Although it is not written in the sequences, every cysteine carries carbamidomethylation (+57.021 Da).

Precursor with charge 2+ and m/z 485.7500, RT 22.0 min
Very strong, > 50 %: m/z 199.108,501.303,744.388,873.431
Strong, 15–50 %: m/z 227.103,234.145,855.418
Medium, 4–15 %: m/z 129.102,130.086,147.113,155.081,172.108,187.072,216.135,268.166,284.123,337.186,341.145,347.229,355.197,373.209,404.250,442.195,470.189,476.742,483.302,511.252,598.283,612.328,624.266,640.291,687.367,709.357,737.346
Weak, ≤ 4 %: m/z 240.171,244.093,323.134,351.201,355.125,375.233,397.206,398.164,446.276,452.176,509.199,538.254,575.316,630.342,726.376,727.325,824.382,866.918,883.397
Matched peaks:
ion	m/z
y1-H2O	129.102
y1-NH3	130.086
y1	147.113
int(PG)	155.081
int(EG)	187.072
a2	199.108
y2-H2O	216.135
b2	227.103
y2	234.145
int(EGG)	244.093
int(PGL)	268.166
b3	284.123
b4-H2O	323.134
b4	341.145
y3	347.229
int(PGLS)	355.197
int(EPGL)	397.206
y4	404.250
a5	442.195
b5-H2O	452.176
b5	470.189
parent-H2O²⁺	476.742
y5	501.303
b7	624.266
y6	630.342
y7	687.367
y8-H2O	726.376
b8	737.346
y8	744.388
b9	824.382
y9-H2O	855.418
y9	873.431
Ranking:
1. PEGGEPGLSK - 0.90
Modified residues: none
Formula: C41H67N11O16
Calculated mass: 969.4767 Da
Matched intensity: 88%
Bonds covered: 9 of 9
Organism: Homo sapiens
Order taken from the database: none

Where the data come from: Sampled organism(s): Homo sapiens. Digestion enzyme: trypsin. The technique used to fragment the peptides was HCD.